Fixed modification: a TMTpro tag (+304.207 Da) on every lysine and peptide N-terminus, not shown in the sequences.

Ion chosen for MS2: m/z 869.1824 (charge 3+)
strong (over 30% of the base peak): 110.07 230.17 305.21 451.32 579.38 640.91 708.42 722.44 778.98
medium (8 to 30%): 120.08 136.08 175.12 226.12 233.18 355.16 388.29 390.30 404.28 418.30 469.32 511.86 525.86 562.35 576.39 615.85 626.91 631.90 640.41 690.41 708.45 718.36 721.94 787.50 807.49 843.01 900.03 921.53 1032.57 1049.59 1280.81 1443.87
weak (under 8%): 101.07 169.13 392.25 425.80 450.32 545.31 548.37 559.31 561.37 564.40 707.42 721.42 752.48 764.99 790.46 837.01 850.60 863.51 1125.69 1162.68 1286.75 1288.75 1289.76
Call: IKSLTEYLQNVEQK [90%]
Calculated monoisotopic mass: 2604.5308 Da | Mass error: -2.1 ppm | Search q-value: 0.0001 | Organism: Mus musculus
Annotated peaks:
101.07 → immonium Q
136.08 → immonium Y
305.21 → intact tag
390.30 → a1
418.30 → b1
425.80 → b2²⁺
451.32 → y1
469.32 → b3²⁺
525.86 → b4²⁺
561.37 → y2-H2O
562.35 → y2-NH3
576.39 → b5²⁺
579.38 → y2
631.90 → b6-H2O²⁺
640.91 → b6²⁺
690.41 → y3-H2O
708.42 → y3
722.44 → b7²⁺
778.98 → b8²⁺
790.46 → y4-NH3
807.49 → y4
843.01 → b9²⁺
850.60 → b2
863.51 → prec-NH3³⁺
900.03 → b10²⁺
921.53 → y5
1032.57 → y6-NH3
1049.59 → y6
1162.68 → y7
1280.81 → b6
1443.87 → b7

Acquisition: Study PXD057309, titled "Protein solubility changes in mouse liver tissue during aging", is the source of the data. Origin (species): Mus musculus. Sample conditions: run type: fraction series; material: liver; fraction: 15. Cleavage enzyme: trypsin. The instrument in this experiment was Orbitrap Exploris 480; ions were fragmented by HCD.